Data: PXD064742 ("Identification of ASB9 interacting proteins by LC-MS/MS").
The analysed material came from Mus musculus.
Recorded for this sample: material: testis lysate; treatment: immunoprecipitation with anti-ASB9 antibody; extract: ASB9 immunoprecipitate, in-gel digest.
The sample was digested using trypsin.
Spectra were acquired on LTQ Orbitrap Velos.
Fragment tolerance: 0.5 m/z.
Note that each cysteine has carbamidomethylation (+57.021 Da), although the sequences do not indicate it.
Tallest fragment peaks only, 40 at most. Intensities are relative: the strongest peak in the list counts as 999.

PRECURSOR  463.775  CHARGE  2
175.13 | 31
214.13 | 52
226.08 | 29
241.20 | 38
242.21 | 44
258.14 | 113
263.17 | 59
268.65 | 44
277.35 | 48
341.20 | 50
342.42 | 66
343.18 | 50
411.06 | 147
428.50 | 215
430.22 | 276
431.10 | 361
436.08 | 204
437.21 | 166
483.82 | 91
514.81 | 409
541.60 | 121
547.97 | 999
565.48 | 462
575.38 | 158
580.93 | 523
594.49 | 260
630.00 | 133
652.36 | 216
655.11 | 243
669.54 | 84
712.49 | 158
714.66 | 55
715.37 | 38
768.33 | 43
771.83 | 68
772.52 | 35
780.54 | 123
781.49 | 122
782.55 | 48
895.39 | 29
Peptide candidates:
#1 KIVASSHGK, tentative
Marked peaks: 214.13 is a2 | 242.21 is b2 | 258.14 is y5²⁺ | 428.50 is y4 | 780.54 is b8